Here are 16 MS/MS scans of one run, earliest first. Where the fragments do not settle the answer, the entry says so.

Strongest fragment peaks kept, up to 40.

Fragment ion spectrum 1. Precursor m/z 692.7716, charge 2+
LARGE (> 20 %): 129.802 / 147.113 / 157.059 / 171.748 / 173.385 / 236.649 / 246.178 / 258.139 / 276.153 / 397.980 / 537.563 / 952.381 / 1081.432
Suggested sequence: SSEEC[Carbamidomethyl]C[Carbamidomethyl]EQVEK
Certainty: 90%
Bond coverage: 4 of 10
Labelled peaks: y1 147.113 | y2 276.153 | y7 952.381 | y8 1081.432 | b2-H2O 157.059

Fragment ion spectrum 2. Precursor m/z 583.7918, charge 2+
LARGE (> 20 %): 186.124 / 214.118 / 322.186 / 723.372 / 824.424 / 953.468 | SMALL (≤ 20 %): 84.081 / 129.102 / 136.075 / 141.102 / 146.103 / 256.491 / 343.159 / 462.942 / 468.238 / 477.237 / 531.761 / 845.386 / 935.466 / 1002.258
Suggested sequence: NVETGTKDFR
Certainty: 90%
Bond coverage: 4 of 9
Labelled peaks: y2 322.186 | y6 723.372 | y7 824.424 | y8 953.468 | y8++ 477.237 | b2 214.118 | b3 343.159 | b8 845.386 | y8-H2O 935.466 | y8-H2O++ 468.238 | a2 186.124 | imm. K-NH3 84.081

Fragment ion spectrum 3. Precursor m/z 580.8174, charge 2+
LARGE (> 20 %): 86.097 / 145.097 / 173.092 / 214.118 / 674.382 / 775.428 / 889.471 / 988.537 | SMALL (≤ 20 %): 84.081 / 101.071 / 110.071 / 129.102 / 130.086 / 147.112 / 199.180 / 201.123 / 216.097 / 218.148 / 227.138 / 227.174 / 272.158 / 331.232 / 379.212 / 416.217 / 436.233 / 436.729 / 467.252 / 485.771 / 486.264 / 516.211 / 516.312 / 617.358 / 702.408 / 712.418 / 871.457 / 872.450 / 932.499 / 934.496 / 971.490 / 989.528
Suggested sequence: TAVNTGTGQLAK
Certainty: 99%
Bond coverage: 9 of 11
Labelled peaks: y1 147.112 | y2 218.148 | y3 331.232 | y5 516.312 | y6 617.358 | y7 674.382 | y8 775.428 | y9 889.471 | y10 988.537 | b2 173.092 | b3 272.158 | y1-H2O 129.102 | y1-NH3 130.086 | y2-NH3 201.123 | y8-H2O++ 379.212 | y9-H2O 871.457 | y9-NH3 872.450 | y9-H2O++ 436.233 | y9-NH3++ 436.729 | y10-H2O++ 485.771 | y10-NH3++ 486.264 | a2 145.097 | internal-VN 214.118 | internal-NT 216.097 | imm. K-NH3 84.081 | imm. L/I 86.097 | imm. Q 101.071

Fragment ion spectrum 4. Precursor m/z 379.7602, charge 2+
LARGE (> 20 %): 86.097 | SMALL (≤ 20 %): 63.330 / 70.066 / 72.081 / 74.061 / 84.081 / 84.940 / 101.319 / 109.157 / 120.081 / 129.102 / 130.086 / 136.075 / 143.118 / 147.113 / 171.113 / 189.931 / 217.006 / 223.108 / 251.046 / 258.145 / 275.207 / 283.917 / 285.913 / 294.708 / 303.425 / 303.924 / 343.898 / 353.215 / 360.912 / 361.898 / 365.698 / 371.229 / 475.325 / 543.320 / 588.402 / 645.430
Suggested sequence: IGLSIKK
Certainty: 90%
Runners-up: LGISKIK (prob. 5%)
The fragments do not clearly separate these candidates.
Bond coverage: 6 of 6
Labelled peaks under the best match: y1 147.113 | y2 275.207 | y4 475.325 | y5 588.402 | y5++ 294.708 | y6 645.430 | b2 171.113 | b4 371.229 | y1-H2O 129.102 | y1-NH3 130.086 | b4-H2O 353.215 | a2 143.118 | internal-GLS 258.145 | imm. K-NH3 84.081 | imm. L/I 86.097

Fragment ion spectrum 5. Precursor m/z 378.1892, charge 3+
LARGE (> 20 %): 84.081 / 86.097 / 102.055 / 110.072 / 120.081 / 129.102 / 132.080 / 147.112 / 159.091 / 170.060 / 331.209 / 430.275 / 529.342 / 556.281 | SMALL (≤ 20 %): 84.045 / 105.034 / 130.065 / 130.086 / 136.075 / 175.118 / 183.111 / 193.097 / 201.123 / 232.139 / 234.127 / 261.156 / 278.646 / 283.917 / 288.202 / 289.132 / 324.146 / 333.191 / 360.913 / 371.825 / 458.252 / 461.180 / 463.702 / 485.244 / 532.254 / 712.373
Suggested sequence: WFSGVASHNK
Certainty: 99%
Bond coverage: 5 of 9
Labelled peaks: y1 147.112 | y2 261.156 | y4 485.244 | y5 556.281 | y5++ 278.646 | y7 712.373 | y1-H2O 129.102 | y1-NH3 130.086 | imm. K-NH3 84.081 | imm. H 110.072 | imm. F 120.081 | imm. W 159.091

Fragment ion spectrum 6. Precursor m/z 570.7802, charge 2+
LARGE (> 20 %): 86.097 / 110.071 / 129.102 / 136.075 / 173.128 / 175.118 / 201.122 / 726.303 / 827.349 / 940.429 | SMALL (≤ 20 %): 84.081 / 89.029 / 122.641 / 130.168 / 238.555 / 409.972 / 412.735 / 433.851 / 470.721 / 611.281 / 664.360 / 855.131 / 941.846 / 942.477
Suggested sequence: TVITDDYASR
Certainty: 99%
Bond coverage: 5 of 9
Labelled peaks: y1 175.118 | y5 611.281 | y6 726.303 | y7 827.349 | y8 940.429 | y8++ 470.721 | b2 201.122 | a2 173.128 | imm. L/I 86.097 | imm. Y 136.075

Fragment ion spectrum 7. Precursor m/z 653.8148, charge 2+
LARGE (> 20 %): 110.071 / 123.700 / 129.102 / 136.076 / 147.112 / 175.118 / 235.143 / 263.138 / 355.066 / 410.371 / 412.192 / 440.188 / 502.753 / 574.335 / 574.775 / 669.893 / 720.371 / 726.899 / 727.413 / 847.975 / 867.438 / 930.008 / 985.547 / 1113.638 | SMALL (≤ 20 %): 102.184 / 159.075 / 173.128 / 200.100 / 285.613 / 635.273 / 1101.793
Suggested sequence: SASGHFETALMR
Certainty: 90%
Bond coverage: 5 of 11
Labelled peaks: y1 175.118 | y6 720.371 | y7 867.438 | y8++ 502.753 | y10++ 574.775 | b2 159.075 | b5 440.188 | a5 412.192 | imm. H 110.071

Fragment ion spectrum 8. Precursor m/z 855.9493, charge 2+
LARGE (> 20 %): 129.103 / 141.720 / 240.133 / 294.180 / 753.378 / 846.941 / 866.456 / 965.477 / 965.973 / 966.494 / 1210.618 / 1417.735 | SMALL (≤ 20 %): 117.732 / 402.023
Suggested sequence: EKDKGSSLISGTDVFK
Certainty: 90%
Bond coverage: 4 of 15
Labelled peaks: y2 294.180 | y7 753.378 | y8 866.456 | y12 1210.618 | b14 1417.735 | y1-H2O 129.103 | b2-H2O 240.133 | precursor-H2O++ 846.941

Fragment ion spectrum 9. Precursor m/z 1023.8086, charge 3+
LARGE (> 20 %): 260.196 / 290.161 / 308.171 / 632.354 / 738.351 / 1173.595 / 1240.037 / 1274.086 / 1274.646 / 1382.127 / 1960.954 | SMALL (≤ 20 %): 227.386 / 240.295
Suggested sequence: HGLPGEFPGEAM[Oxidation]EQANNTPDTIDEKDLK
Certainty: 60%
Runners-up: none of these (prob. 40%)
Labelled peaks: y2 260.196 | y5 632.354 | y10 1173.595 | y11 1274.646 | b3 308.171 | b7 738.351 | b3-H2O 290.161

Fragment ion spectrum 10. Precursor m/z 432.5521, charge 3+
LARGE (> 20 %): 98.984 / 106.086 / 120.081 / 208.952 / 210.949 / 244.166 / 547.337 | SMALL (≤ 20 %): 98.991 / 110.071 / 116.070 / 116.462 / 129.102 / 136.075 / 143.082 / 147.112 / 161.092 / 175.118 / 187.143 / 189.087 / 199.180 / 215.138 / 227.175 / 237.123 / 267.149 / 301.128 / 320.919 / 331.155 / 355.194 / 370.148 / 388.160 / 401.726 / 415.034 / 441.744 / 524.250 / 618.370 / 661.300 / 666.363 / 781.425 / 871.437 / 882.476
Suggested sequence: SYHIEFFQPK
Certainty: 90%
Bond coverage: 4 of 9
Labelled peaks: y1 147.112 | y2 244.166 | y5 666.363 | b3 388.160 | y1-H2O 129.102 | y3-NH3 355.194 | b3-H2O 370.148 | imm. H 110.071 | imm. F 120.081 | imm. Y 136.075

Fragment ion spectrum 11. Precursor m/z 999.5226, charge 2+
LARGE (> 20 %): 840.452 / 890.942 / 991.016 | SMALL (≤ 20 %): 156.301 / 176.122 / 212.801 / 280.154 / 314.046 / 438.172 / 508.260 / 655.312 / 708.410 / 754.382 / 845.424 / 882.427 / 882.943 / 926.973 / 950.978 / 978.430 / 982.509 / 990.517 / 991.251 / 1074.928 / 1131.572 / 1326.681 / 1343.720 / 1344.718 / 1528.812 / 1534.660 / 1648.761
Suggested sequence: QIVDRLDQYIVGQHDAK
Certainty: 90%
Bond coverage: 6 of 16
Labelled peaks: y6 655.312 | y7 754.382 | b7 840.452 | b9 1131.572 | b11 1343.720 | b13 1528.812 | b15++ 890.942 | y16-NH3++ 926.973 | b6-NH3 708.410 | b11-NH3 1326.681 | b15-NH3++ 882.427 | precursor-H2O++ 990.517 | precursor-NH3++ 991.016 | internal-GQHD 438.172 | b11 isotope 1344.718

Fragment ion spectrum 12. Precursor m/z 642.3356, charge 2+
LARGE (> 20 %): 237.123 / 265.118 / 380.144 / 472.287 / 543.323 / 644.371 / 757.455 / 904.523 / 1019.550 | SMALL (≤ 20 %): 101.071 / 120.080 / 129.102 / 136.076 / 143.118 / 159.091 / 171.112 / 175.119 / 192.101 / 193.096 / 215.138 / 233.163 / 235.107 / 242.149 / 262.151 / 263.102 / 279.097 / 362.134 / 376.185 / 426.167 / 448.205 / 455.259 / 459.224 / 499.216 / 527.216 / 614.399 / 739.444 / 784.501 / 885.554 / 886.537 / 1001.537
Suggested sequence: TYDFLTAPLSR
Certainty: 99%
Bond coverage: 8 of 10
Labelled peaks: y1 175.119 | y2 262.151 | y4 472.287 | y5 543.323 | y6 644.371 | y7 757.455 | y8 904.523 | y9 1019.550 | b2 265.118 | b3 380.144 | b4 527.216 | y4-NH3 455.259 | y7-H2O 739.444 | y9-H2O 1001.537 | b3-H2O 362.134 | a2 237.123 | a4 499.216 | internal-LT 215.138 | internal-DF-CO 235.107 | internal-DF 263.102 | internal-YD 279.097 | internal-DFL 376.185 | internal-YDF 426.167 | imm. F 120.080 | imm. Y 136.076
Probably co-isolated: VAAVEAEGDAQTGINIVLR (3+), giving b2 171.112 | b3 242.149 | y5 614.399 | y7 784.501 | y8 885.554

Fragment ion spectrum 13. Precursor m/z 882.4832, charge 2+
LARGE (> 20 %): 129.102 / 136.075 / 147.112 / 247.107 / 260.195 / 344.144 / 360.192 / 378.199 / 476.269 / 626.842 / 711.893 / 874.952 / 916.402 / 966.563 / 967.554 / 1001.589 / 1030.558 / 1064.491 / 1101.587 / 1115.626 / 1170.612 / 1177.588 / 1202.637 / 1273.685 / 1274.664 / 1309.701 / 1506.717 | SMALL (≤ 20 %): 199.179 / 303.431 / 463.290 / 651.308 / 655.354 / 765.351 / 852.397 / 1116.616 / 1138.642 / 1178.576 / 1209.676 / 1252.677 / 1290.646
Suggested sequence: YTLIATAPM[Oxidation]GIEAVVAK
Certainty: 90%
Bond coverage: 6 of 16
Labelled peaks: y1 147.112 | y10 1030.558 | y11 1101.587 | y12 1202.637 | y13 1273.685 | b3 378.199 | y1-H2O 129.102 | y10-CH4SO 966.563 | y12-CH4SO 1138.642 | y13-CH4SO 1209.676 | b2-H2O 247.107 | b3-H2O 360.192 | imm. Y 136.075
Probably co-isolated: LDDIGHNGLELISEIK (2+), giving y2 260.195 | b3 344.144 | y4 476.269 | b6 651.308 | b7 765.351 | b10 1064.491 | y10 1115.626 | y11 1252.677 | y12 1309.701

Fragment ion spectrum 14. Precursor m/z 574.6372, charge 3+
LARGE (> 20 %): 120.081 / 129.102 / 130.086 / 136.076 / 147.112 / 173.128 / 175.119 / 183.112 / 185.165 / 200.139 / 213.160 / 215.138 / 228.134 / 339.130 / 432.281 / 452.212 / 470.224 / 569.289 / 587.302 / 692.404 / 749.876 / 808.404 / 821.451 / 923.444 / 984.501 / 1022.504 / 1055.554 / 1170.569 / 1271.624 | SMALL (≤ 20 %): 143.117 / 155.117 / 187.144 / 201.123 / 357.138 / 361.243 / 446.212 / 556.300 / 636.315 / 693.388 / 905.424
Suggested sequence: EASSLVLVDDNFATIK
Certainty: 99%
Bond coverage: 8 of 15
Labelled peaks: y1 147.112 | y3 361.243 | y4 432.281 | y6 693.388 | y7 808.404 | y8 923.444 | y9 1022.504 | b6 587.302 | y1-H2O 129.102 | y1-NH3 130.086 | y8-H2O 905.424 | b4-H2O 357.138 | b5-H2O 470.224 | b6-H2O 569.289 | imm. F 120.081

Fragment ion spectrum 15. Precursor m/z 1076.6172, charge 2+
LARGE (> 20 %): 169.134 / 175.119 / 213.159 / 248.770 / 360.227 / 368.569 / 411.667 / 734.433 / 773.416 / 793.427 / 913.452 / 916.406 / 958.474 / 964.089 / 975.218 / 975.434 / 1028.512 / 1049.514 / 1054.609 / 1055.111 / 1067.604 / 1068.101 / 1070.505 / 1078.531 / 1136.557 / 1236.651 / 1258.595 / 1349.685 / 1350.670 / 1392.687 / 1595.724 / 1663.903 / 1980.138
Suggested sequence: VLFIATANNLATIPGPLRDR
Certainty: 60%
Runners-up: none of these (prob. 40%)
Labelled peaks: y1 175.119 | b2 213.159 | b3 360.227 | y7-NH3 793.427 | precursor-H2O++ 1067.604 | precursor-NH3++ 1068.101

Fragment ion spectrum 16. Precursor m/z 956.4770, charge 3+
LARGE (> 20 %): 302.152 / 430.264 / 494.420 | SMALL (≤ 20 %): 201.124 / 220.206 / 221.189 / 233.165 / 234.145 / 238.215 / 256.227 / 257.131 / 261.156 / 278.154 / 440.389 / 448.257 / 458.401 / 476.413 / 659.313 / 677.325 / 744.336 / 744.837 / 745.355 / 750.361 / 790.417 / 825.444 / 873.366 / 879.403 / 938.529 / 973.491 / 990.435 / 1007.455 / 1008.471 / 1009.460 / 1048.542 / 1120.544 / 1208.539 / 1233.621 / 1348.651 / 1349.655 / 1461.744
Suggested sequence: VAEAVQQVLPDVETAVDFAFDSFQNK
Certainty: 60%
Runners-up: none of these (prob. 40%)
Labelled peaks: y2 261.156 | y11++ 659.313 | y13++ 745.355 | b8 825.444 | b9 938.529 | b14-H2O 1461.744

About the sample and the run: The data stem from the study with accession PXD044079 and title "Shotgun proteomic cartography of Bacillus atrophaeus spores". Organism of origin: Bacillus atrophaeus ATCC 9372. Spore proteins briefly migrated on SDS-PAGE, excised as a single band, trypsin digested, and analysed by LC-MS/MS on a Q Exactive HF. Peptides were generated by digestion with trypsin. Acquisition was done on Q Exactive HF.